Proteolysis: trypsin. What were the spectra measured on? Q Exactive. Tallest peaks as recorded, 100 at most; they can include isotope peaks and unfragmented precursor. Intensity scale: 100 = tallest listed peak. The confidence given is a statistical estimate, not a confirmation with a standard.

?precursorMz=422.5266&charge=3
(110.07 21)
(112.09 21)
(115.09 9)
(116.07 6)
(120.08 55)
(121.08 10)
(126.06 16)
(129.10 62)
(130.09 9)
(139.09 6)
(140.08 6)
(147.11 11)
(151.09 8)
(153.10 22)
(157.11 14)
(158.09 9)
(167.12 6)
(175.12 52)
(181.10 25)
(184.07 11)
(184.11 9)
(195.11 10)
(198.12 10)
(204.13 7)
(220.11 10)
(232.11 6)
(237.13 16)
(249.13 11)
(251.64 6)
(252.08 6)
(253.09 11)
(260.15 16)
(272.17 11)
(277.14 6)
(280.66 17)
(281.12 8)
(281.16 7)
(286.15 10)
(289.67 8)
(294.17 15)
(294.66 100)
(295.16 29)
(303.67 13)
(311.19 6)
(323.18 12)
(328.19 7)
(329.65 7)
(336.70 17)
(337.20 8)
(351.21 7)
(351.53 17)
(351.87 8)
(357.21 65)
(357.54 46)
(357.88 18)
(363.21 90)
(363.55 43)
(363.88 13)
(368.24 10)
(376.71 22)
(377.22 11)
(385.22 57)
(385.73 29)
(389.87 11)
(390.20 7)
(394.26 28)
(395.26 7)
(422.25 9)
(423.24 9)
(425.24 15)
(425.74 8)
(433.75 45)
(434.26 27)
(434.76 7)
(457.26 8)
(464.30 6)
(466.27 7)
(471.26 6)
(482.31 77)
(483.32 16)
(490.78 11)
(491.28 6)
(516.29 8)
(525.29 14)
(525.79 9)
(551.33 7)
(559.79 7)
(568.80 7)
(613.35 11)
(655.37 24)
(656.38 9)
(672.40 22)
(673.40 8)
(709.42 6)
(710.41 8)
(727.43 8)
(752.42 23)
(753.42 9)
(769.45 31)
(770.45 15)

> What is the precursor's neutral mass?
Neutral mass = 3 × (m/z − 1.00728) = 1264.558 Da.

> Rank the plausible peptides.
1. RHS(+79.97)RS(+79.97)PPLR	almost certain, 99%

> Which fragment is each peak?
y4 482.31; y1 175.12; immonium R-NH3 112.09; immonium H 110.07; b4-H3PO4++ 260.15; y4 iso1 483.32; b2 294.17; y1-H2O 157.11; prec-H3PO4+++ 389.87; y1-NH3 158.09; prec-H3PO4+++ iso1 390.20; y5-H3PO4 551.33; b2-NH3 277.14; y4-H2O 464.30

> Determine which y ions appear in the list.
y1 and y4.

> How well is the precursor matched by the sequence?
Taking 422.5270 as the calculated m/z, the error equals -0.9 ppm.

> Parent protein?
Pre-mRNA-splicing factor cwc22 (msp-1, Q7RX84), residues 127 to 135.